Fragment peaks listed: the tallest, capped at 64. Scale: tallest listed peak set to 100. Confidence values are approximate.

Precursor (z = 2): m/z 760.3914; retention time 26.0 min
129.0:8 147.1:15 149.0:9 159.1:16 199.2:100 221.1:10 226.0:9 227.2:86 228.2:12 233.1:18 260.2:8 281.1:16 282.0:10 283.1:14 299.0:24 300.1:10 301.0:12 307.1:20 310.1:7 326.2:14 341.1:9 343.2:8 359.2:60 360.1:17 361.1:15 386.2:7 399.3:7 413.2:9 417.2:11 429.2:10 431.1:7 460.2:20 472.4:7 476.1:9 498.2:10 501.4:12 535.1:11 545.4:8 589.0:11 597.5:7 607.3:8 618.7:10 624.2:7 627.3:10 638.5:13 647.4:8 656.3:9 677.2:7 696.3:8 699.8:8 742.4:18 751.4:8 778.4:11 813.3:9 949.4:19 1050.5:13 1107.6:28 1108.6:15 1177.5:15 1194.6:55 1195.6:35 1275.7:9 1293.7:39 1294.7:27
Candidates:
* LIVSGTGNGNFTPDK [99%]
PTMs: none
Calculated monoisotopic mass: 1518.7678 Da
Explained intensity: 60%
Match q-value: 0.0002
Organism: Ruminiclostridium cellulolyticum
Neutral mass: 1518.768 Da
Assigned peaks: a2 199.2 | b2 227.2 | y3 359.2 | y12 1194.6 | y13 1293.7 | y12+i 1195.6 | y11 1107.6 | y13+i 1294.7 | y4 460.2 | y9 949.4 | b8 742.4 | y3+i 360.1 | y12-NH3 1177.5 | y1 147.1 | y11+i 1108.6 | b3 326.2 | y10 1050.5 | y7 778.4 | y3-H2O 341.1 | b4 413.2 | y5 607.3 | y1-H2O 129.0 | precursor-H2O^2 751.4 | y13^2 647.4

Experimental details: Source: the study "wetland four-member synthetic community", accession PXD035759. A four-species synthetic wetland community (cellulolytic fermenter, sulfate reducer, hydrogenotrophic and acetoclastic methanogens) was grown on cellulose for 7 days, with or without daily sulfate addition, to study cross-feeding and the response to sulfate intrusion. Experimental condition: organism: Ruminiclostridium cellulolyticum + Desulfovibrio vulgaris + Methanospirillum hungatei + Methanosaeta concilii; strain: H10 + Hildenborough + JF-1 + GP6; material: cells (quad-culture cell pellet); medium: modified VM medium with 10 g/L cellulose. For digestion, trypsin was used. For these measurements the instrument was LTQ Orbitrap Elite and fragmentation was done by HCD. Fragment masses are of low resolution, good to about 0.5 m/z.